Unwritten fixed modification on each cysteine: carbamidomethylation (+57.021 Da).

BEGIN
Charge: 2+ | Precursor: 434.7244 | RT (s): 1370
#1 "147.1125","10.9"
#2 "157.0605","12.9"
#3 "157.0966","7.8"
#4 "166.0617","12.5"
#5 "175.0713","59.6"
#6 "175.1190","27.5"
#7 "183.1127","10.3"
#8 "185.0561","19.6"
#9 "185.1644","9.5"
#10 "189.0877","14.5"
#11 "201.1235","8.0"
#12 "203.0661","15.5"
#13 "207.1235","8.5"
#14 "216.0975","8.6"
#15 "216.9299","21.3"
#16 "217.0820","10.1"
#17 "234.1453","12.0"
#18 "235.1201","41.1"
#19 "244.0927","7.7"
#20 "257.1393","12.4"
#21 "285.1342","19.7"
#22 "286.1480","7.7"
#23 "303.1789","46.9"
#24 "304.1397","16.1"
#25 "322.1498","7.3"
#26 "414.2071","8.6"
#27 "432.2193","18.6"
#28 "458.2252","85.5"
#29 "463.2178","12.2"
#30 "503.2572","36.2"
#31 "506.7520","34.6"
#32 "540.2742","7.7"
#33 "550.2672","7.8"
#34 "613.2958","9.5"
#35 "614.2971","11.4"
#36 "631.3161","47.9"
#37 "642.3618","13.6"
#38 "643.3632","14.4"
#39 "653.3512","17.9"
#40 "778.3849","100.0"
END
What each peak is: 458.2252 [b4], 653.3512 [y5], 147.1125 [y1], 216.0975 [b2], 540.2742 [y4]
Candidate sequences:
1) SQLETYK 0.95
Modifications: none; Formula: C38H61N9O14; Intensity explained: 15%; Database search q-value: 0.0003; Protein: Hook microtubule tethering protein 3 (HOOK3, A0A3Q1LF92); Position in protein: 366-372; Taxon: Bos taurus; Observed mass: 867.434 Da

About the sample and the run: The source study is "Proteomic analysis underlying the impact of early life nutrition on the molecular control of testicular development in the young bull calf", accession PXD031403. Origin (species): Bos taurus. Testis tissue homogenized, digested with PreOmics iST kit; label-free DDA on Q Exactive HF-X with M-Class UPLC, C18 column, 85 min gradient. Recorded for this sample: material: testes parenchyma. Digestion was done with trypsin. Fragment ions were generated by HCD.